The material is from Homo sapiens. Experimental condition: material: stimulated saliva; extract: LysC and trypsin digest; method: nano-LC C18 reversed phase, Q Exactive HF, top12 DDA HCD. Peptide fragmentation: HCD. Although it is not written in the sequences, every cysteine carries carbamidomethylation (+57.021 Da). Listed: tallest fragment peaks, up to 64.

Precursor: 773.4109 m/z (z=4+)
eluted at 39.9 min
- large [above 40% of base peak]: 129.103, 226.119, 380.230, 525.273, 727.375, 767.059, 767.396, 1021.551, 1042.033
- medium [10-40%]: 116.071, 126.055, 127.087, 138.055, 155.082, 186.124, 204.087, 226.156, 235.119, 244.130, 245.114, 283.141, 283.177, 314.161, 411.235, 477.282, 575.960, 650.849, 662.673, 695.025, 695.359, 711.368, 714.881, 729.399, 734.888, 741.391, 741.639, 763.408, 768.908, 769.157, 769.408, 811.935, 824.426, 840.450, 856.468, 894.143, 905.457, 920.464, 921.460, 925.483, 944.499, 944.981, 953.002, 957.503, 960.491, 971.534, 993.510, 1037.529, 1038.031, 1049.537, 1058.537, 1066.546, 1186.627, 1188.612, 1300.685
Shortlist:
1. KPQGPPPQGGNKPQGPPPPGKPQGPPPQGGSK (prob. 90%)
Modified residues: none
Molecular formula: C137H216N42O40
Theoretical neutral mass: 3089.6159 Da
Precursor mass error: -0.5 ppm
Backbone bonds with an ion: 14 of 31
Source protein: Basic salivary proline-rich protein 2 (PRB2, P02812)
Order not fixed by the main ion series: Q3-G4, P5-G10, P13-Q14, P18-G20, P22-Q23, P25-K32
Assignments: y1-18 at 129.103, y8 at 767.396, PPGK internal at 380.230, y11^2+ at 525.273, b21^2+ at 1021.551, y11 at 1049.537, y9 at 824.426, precursor-17^4+ isotope at 769.408, PGK internal at 283.177, y20^2+ at 953.002, b15^2+ at 734.888, PQG internal at 283.141, y17^2+ at 811.935, precursor-17^4+ at 769.157, precursor-18^4+ at 768.908, y18^2+ at 840.450, y16^2+ at 763.408, b10 at 944.499, b11 at 1058.537, b20^2+ at 957.503, b12 at 1186.627, PPPGK internal at 477.282, y31^4+ isotope at 741.639, y31^4+ at 741.391, y28^3+ at 894.143, y15^2+ at 714.881, b2 at 226.156, b4 at 411.235